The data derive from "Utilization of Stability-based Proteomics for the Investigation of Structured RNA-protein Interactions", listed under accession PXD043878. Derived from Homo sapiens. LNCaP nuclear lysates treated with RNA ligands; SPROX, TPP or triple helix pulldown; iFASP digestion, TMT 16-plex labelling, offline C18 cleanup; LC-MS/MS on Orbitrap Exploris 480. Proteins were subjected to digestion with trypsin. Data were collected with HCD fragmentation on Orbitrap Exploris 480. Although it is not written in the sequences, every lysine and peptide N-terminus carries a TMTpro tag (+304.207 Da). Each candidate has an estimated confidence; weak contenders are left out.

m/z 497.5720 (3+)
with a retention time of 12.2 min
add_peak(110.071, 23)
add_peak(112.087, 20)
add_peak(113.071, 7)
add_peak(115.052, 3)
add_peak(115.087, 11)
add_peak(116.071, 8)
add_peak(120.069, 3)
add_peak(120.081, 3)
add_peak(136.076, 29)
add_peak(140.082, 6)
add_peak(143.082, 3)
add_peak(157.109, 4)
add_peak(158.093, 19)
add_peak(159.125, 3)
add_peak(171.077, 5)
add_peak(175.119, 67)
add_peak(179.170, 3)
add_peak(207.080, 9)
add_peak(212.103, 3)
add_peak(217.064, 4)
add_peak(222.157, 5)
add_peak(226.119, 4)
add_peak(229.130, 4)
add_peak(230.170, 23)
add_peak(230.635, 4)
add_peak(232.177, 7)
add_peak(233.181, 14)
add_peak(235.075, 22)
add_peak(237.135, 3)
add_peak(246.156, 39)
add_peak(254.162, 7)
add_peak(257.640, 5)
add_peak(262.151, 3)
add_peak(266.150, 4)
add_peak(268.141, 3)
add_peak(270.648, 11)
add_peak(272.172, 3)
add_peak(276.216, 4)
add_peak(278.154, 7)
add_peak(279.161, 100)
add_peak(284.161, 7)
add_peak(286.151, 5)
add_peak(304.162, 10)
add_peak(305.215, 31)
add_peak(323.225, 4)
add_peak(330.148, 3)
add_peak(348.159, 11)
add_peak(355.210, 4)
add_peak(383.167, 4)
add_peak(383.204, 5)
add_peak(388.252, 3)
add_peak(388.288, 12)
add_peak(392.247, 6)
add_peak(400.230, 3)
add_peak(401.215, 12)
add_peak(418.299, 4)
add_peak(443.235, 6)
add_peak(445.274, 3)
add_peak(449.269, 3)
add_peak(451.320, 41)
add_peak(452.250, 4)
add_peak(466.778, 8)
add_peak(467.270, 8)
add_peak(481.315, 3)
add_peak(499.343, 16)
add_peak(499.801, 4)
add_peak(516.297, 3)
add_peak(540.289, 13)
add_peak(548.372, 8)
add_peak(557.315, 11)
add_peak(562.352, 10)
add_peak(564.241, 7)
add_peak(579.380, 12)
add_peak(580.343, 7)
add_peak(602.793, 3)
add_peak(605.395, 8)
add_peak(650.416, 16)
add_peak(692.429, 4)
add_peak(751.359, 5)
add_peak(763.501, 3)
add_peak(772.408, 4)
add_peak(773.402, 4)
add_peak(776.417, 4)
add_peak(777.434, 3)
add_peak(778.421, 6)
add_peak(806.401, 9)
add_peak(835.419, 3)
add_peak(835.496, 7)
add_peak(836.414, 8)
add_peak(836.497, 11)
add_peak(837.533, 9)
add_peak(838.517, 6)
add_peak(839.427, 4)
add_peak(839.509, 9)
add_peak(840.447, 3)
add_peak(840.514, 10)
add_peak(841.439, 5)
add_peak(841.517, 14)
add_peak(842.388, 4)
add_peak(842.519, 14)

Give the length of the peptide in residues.
9 residues long.

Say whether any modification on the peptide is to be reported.
Yes, this peptide carries oxidation on M1 and oxidation on M4.

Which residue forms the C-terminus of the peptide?
Arginine, written R.

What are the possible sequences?
M[+15.9949]GYM[+15.9949]DPRER
Probability: 99%
Not ruled out: none found

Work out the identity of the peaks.
279.161,y4++
175.119,y1+
305.215,cleaved tag
136.076,immonium Y
112.087,immonium R-NH3
158.093,y1-NH3+
540.289,y4-NH3+
557.315,y4+
270.648,y4-NH3++
304.162,y2+
443.235,y3-NH3+
286.151,y2-H2O+
383.204,internal PRE
230.635,y3++
157.109,y1-H2O+
452.250,b1+
445.274,b2-CH4SO+